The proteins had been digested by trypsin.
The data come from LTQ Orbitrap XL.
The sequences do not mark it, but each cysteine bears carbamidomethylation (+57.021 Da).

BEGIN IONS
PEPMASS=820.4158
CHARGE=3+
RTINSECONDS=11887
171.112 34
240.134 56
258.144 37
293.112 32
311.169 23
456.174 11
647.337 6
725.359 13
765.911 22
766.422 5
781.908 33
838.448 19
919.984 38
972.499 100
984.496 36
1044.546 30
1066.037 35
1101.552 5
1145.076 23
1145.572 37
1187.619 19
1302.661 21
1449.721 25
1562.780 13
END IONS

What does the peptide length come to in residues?
22 residues in total.

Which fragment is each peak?
y6: 647.337
y9: 972.499
y11: 1187.619
y12: 1302.661
y13: 1449.721
y13^2: 725.359
y14: 1562.780
y14^2: 781.908
y15^2: 838.448
y16^2: 919.984
y17^2: 984.496
y18^2: 1066.037
y19^2: 1101.552
y20^2: 1145.076
b2: 171.112
b3: 258.144
b3-H2O: 240.134
b4-H2O: 311.169
internal-YE: 293.112
internal-YEY: 456.174
y20^2 isotope: 1145.572

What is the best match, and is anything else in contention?
* GLSAYEYILFDSKPDIATAEQK	0.99

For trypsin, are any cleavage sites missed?
No missed sites.

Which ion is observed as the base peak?
You are looking at y9 at m/z 972.499, which corresponds to the last 9 residues (PDIATAEQK), charge 1+.

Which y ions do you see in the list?
y6, y9, y11, y12, y13, y14, y15, y16, y17, y18, y19 and y20.